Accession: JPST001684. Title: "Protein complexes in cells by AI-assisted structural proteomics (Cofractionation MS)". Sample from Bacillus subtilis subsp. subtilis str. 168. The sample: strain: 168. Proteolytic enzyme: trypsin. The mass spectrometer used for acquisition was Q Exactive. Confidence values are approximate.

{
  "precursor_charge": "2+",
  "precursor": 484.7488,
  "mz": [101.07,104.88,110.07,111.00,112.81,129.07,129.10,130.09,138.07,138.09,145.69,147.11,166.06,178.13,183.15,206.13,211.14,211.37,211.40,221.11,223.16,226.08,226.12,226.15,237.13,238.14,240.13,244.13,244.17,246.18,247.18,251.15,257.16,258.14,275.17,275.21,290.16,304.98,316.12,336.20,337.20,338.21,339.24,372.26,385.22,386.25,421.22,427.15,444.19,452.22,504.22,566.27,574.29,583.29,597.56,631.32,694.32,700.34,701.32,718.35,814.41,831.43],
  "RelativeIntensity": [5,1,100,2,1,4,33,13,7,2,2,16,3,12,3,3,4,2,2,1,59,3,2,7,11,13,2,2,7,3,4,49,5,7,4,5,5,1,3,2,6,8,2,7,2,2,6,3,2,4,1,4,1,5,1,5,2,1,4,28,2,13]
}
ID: HLSGGNQQK - 99%
Monoisotopic mass: 967.4835 Da
Share of listed intensity explained: 69%
Cleavages seen: 8 of 8
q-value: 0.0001
Source protein: Ribose import ATP-binding protein RbsA (rbsA, P36947)
Position in protein: 393-401
Species: Bacillus subtilis
Precursor neutral mass: 967.483 Da
Ion assignments:
| m/z | ion |
|---|---|
| 101.07 | immonium Q |
| 110.07 | immonium H |
| 129.10 | y(1)-H2O |
| 130.09 | y(1)-NH3 |
| 147.11 | y(1) |
| 223.16 | a(2) |
| 251.15 | b(2) |
| 257.16 | y(2)-H2O |
| 258.14 | y(2)-NH3 |
| 275.17 | y(2) |
| 316.12 | int. SGGN |
| 385.22 | y(3)-H2O |
| 452.22 | b(5) |
| 566.27 | b(6) |
| 574.29 | y(5) |
| 631.32 | y(6) |
| 694.32 | b(7) |
| 700.34 | y(7)-H2O |
| 701.32 | y(7)-NH3 |
| 718.35 | y(7) |
| 814.41 | y(8)-NH3 |
| 831.43 | y(8) |